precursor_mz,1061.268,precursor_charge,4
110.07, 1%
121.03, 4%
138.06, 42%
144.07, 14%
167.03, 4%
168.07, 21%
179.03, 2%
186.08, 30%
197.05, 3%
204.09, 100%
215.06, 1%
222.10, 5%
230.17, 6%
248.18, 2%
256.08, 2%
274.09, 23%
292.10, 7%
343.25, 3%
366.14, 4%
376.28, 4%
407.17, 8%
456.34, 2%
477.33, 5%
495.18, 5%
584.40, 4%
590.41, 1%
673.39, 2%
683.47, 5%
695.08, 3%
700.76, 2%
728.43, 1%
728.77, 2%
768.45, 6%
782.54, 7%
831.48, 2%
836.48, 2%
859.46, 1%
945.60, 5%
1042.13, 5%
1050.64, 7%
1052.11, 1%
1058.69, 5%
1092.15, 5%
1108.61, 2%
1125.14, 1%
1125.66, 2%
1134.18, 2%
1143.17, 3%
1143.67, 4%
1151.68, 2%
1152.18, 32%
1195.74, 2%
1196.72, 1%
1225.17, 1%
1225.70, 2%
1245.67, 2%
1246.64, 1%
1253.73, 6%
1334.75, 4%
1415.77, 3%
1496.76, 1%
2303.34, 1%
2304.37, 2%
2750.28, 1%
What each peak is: 376.28 y1 +K[TMT6plex], 477.33 y2 +T, 590.41 y3 +I, 343.25 b1 +[TMT6plex]-L, 456.34 b2 +L, 584.40 b3 +Q, 683.47 b4 +V, 782.54 b5 +V, 945.60 b6 +Y, 1058.69 b7 +L, 1195.74 b8 +H, 138.06 HexNAc fragment oxonium, 144.07 HexNAc fragment oxonium, 168.07 HexNAc-2H2O oxonium, 186.08 HexNAc-H2O oxonium, 204.09 HexNAc oxonium, 274.09 NeuAc-H2O oxonium, 292.10 NeuAc oxonium, 366.14 HexHexNAc oxonium, 700.76 Y0³⁺, 768.45 Y1³⁺, 1050.64 Y0²⁺, 1152.18 Y1²⁺, 1253.73 Y2²⁺, 1334.75 Y3²⁺, 1415.77 Y4²⁺, 2303.34 Y1, 110.07 immonium H, 230.17 tag ion
Match: [TMT6plex]-LLQVVYLHSNNITK[TMT6plex] with an N-glycan of about 2142 Da, composition not settled (good)
Neutral mass: 4241.043 Da

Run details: Origin (species): Homo sapiens. Digestion protease: trypsin. Spectra from Q Exactive, fragmentation method HCD.